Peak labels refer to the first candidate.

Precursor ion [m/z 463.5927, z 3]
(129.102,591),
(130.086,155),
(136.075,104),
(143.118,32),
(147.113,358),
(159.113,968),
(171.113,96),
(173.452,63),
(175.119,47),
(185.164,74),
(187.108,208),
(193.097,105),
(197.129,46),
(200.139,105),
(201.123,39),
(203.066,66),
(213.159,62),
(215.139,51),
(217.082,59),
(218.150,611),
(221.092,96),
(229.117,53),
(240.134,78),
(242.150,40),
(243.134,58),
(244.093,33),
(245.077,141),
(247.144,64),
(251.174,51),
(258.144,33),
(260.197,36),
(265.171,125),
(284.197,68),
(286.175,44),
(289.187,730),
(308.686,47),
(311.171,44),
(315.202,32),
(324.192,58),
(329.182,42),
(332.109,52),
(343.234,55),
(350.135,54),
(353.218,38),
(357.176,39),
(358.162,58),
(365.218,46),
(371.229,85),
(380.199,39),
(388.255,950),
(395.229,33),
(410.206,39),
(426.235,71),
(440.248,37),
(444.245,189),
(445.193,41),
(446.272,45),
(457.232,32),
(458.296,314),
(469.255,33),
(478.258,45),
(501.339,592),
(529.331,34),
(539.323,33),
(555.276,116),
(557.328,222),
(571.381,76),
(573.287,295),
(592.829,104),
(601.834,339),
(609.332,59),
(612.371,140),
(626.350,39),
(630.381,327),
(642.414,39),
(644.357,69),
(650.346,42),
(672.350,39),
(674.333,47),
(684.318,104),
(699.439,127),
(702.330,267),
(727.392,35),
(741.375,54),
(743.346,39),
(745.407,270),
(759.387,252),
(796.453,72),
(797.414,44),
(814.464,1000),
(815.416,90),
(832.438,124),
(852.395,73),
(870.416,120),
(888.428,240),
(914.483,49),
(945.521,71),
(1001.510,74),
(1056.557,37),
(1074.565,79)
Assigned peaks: 147.113 -> y1 +K, 218.150 -> y2 +A, 289.187 -> y3 +A, 388.255 -> y4 +V, 501.339 -> y5 +L, 251.174 -> y5^2+, 630.381 -> y6 +E, 745.407 -> y7 +D, 832.438 -> y8 +S, 945.521 -> y9 +L, 1074.565 -> y10 +E, 601.834 -> y11^2+ +K, 187.108 -> b2 +SV, 315.202 -> b3 +K, 444.245 -> b4 +E, 557.328 -> b5 +L, 644.357 -> b6 +S, 759.387 -> b7 +D, 380.199 -> b7^2+, 888.428 -> b8 +E, 1001.510 -> b9 +L, 129.102 -> y1-H2O, 130.086 -> y1-NH3, 200.139 -> y2-H2O, 201.123 -> y2-NH3, 371.229 -> y4-NH3, 612.371 -> y6-H2O, 727.392 -> y7-H2O, 815.416 -> y8-NH3, 1056.557 -> y10-H2O, 592.829 -> y11-H2O^2+, 426.235 -> b4-H2O, 539.323 -> b5-H2O, 626.350 -> b6-H2O, 741.375 -> b7-H2O, 870.416 -> b8-H2O, 159.113 -> a2, 529.331 -> a5, 143.118 -> int. VA-CO, 171.113 -> int. VA, 185.164 -> int. LV-CO, 203.066 -> int. SD, 213.159 -> int. LV, 215.139 -> int. EL-CO, 217.082 -> int. DE-CO, 240.134 -> int. KE-H2O, 242.150 -> int. VAA, 243.134 -> int. EL, 245.077 -> int. DE, 258.144 -> int. KE, 284.197 -> int. LVA, 332.109 -> int. SDE, 358.162 -> int. DEL, 445.193 -> int. ELSD, 457.232 -> int. DELV
First choice: SVKELSDELVAAK [99%]
Formula: C60H105N15O22
Monoisotopic mass: 1387.7559 Da
Intensity explained: 69%
Backbone bonds with an ion: 11 of 12
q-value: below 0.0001
Protein: Large ribosomal subunit protein uL29 (rpmC, C0CVH8)
Residues: 14-26
Organism: [Clostridium] asparagiforme
Stretches of unproven order: S1-V2
Probably mixed in: IDGAIPTIK, charge 2, m/z 464.28; its peaks: 229.117 -> b2, 260.197 -> y2, 357.176 -> b4, 458.296 -> y4, 571.381 -> y5, 642.414 -> y6, 699.439 -> y7, 814.464 -> y8

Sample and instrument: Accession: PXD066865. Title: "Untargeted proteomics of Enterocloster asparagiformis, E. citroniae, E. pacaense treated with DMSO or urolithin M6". Cleavage enzyme: trypsin. Instrument | Orbitrap Fusion.